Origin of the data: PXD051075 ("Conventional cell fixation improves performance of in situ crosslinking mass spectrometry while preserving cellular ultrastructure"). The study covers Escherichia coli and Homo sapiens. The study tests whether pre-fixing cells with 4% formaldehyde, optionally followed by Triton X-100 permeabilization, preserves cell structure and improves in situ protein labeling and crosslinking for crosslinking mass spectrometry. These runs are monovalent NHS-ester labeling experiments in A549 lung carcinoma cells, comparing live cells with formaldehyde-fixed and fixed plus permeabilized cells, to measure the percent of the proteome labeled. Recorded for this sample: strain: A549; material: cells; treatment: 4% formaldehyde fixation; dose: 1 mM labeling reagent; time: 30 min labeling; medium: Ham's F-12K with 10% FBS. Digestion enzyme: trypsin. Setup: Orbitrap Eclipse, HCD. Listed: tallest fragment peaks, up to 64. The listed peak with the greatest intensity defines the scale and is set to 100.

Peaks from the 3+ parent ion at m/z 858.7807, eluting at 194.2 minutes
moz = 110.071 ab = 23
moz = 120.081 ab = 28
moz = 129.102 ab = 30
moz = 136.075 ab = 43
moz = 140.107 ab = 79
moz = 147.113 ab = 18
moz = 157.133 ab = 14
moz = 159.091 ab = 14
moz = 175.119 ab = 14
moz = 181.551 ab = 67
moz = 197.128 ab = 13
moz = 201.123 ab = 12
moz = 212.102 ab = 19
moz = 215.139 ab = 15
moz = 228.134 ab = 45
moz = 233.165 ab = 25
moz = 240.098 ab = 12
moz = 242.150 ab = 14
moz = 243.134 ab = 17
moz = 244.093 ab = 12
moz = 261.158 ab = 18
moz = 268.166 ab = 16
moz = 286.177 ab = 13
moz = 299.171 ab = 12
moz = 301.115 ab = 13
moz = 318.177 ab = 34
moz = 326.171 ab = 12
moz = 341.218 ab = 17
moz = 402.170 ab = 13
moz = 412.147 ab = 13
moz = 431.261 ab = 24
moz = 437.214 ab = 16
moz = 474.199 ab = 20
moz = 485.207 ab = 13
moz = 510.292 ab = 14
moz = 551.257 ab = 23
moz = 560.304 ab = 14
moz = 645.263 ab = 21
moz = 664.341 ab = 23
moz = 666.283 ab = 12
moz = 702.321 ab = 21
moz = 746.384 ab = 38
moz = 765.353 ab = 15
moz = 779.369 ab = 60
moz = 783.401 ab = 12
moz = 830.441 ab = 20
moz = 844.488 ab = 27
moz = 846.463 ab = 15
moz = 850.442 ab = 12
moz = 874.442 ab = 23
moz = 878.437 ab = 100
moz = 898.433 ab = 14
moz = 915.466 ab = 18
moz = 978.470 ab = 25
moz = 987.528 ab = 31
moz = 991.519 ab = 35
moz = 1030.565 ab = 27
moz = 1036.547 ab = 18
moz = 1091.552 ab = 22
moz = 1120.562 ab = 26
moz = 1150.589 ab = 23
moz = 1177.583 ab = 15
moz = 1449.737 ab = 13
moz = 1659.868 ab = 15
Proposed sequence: LNLATEC[+57.0215]LPLDK[+56.0262]YLQWEIGNK (prob. 0.90)
Mods: carbamidomethylation on C7 and propionylation on K12; Chemical formula: C117H184N28O35S; Monoisotopic mass: 2573.3200 Da; Precursor mass error: +0.1 ppm; Explained intensity: 37%; Bond coverage: 13 of 20; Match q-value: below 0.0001; Measured neutral mass: 2573.320 Da
Identified fragments:
moz = 110.071 ab = 23 annotation = ?
moz = 120.081 ab = 28 annotation = ?
moz = 129.102 ab = 30 annotation = y1-H2O
moz = 136.075 ab = 43 annotation = imm. Y
moz = 140.107 ab = 79 annotation = ?
moz = 147.113 ab = 18 annotation = y1
moz = 157.133 ab = 14 annotation = ?
moz = 159.091 ab = 14 annotation = imm. W
moz = 175.119 ab = 14 annotation = ?
moz = 181.551 ab = 67 annotation = ?
moz = 197.128 ab = 13 annotation = ?
moz = 201.123 ab = 12 annotation = ?
moz = 212.102 ab = 19 annotation = ?
moz = 215.139 ab = 15 annotation = ?
moz = 228.134 ab = 45 annotation = b2
moz = 233.165 ab = 25 annotation = ?
moz = 240.098 ab = 12 annotation = ?
moz = 242.150 ab = 14 annotation = ?
moz = 243.134 ab = 17 annotation = ?
moz = 244.093 ab = 12 annotation = ?
moz = 261.158 ab = 18 annotation = y2
moz = 268.166 ab = 16 annotation = internal-LAT-H2O
moz = 286.177 ab = 13 annotation = internal-LAT
moz = 299.171 ab = 12 annotation = internal-NLA
moz = 301.115 ab = 13 annotation = ?
moz = 318.177 ab = 34 annotation = y3
moz = 326.171 ab = 12 annotation = internal-PLD
moz = 341.218 ab = 17 annotation = b3
moz = 402.170 ab = 13 annotation = ?
moz = 412.147 ab = 13 annotation = ?
moz = 431.261 ab = 24 annotation = y4
moz = 437.214 ab = 16 annotation = ?
moz = 474.199 ab = 20 annotation = ?
moz = 485.207 ab = 13 annotation = ?
moz = 510.292 ab = 14 annotation = internal-PLDK[+56.0262]
moz = 551.257 ab = 23 annotation = ?
moz = 560.304 ab = 14 annotation = y5
moz = 645.263 ab = 21 annotation = ?
moz = 664.341 ab = 23 annotation = ?
moz = 666.283 ab = 12 annotation = ?
moz = 702.321 ab = 21 annotation = ?
moz = 746.384 ab = 38 annotation = y6
moz = 765.353 ab = 15 annotation = ?
moz = 779.369 ab = 60 annotation = ?
moz = 783.401 ab = 12 annotation = ?
moz = 830.441 ab = 20 annotation = y13++
moz = 844.488 ab = 27 annotation = ?
moz = 846.463 ab = 15 annotation = ?
moz = 850.442 ab = 12 annotation = ?
moz = 874.442 ab = 23 annotation = y7
moz = 878.437 ab = 100 annotation = ?
moz = 898.433 ab = 14 annotation = b8-NH3
moz = 915.466 ab = 18 annotation = b8
moz = 978.470 ab = 25 annotation = ?
moz = 987.528 ab = 31 annotation = y8
moz = 991.519 ab = 35 annotation = ?
moz = 1030.565 ab = 27 annotation = ?
moz = 1036.547 ab = 18 annotation = ?
moz = 1091.552 ab = 22 annotation = ?
moz = 1120.562 ab = 26 annotation = b18-NH3++
moz = 1150.589 ab = 23 annotation = y9
moz = 1177.583 ab = 15 annotation = ?
moz = 1449.737 ab = 13 annotation = y11
moz = 1659.868 ab = 15 annotation = y13